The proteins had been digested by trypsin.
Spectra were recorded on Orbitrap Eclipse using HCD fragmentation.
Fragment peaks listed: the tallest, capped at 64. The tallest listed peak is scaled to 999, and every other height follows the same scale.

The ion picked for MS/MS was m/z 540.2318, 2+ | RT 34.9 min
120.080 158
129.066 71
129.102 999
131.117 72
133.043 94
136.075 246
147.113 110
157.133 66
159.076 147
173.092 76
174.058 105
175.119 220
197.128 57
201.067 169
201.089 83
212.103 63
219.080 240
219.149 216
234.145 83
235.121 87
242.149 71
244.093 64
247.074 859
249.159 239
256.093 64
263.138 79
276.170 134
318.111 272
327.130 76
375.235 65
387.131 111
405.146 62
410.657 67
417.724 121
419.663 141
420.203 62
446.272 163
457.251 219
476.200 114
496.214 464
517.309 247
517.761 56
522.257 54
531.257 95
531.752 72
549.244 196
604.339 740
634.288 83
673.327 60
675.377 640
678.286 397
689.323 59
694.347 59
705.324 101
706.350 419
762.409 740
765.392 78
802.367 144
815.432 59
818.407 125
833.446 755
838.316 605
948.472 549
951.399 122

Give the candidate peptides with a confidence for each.
GALC[+57.0215]EENMR, high

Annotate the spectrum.
175.119 y(1) +R; 420.203 y(3) +NM; 549.244 y(4) +E; 678.286 y(5) +E; 838.316 y(6) +C[+57.0215]; 419.663 y(6) 2+; 951.399 y(7) +L; 476.200 y(7) 2+; 129.066 b(2) +GA; 242.149 b(3) +L; 410.657 y(6)-H2O 2+; 133.043 Imm-C(cam)

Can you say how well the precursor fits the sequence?
Error in ppm: -4.2 (calculated m/z 540.2341).